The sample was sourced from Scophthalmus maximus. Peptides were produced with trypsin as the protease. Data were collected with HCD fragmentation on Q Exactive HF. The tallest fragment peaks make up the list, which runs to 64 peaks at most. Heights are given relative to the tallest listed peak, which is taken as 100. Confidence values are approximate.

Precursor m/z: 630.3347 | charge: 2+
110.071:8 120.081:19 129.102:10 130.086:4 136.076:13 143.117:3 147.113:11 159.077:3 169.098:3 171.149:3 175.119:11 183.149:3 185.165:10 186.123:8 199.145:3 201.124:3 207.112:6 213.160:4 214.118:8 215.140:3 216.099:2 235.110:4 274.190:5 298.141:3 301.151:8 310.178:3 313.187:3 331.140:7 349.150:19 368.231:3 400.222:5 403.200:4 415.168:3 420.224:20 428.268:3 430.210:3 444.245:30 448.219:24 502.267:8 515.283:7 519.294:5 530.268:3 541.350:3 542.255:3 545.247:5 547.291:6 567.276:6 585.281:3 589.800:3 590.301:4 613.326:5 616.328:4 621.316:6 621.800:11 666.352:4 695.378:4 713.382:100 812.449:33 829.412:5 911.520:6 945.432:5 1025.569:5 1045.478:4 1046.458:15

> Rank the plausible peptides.
FSNVVPTAPAEK
P(correct): 99%
Other candidates: none

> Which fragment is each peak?
y1 at 147.113; y4 at 444.245; y5 at 515.283; y6 at 616.328; y7 at 713.382; y8 at 812.449; y9 at 911.520; y10 at 1025.569; b2 at 235.110; b3 at 349.150; b4 at 448.219; b5 at 547.291; y1-H2O at 129.102; y1-NH3 at 130.086; y7-H2O at 695.378; b3-H2O at 331.140; b4-H2O at 430.210; a2 at 207.112; a4 at 420.224; a5 at 519.294; internal AP at 169.098; internal VV-CO at 171.149; internal NV-CO at 186.123; internal VV at 199.145; internal NV at 214.118; internal PAE at 298.141; internal SNV at 301.151; internal NVV at 313.187; internal SNVV at 400.222; internal PTAPAE at 567.276; imm. F at 120.081

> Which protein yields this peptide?
Putative ribosomal RNA methyltransferase NOP2-like (SMAX5B_011711, A0A2U9AXL3), residues 655 to 666; the same sequence is also encoded elsewhere (other genes: 1).

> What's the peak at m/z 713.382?
The peak at m/z 713.382 is y7: the last 7 residues (PTAPAEK), charge 1+.

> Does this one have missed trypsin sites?
No missed cleavages.

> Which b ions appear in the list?
b2, b3, b4 and b5.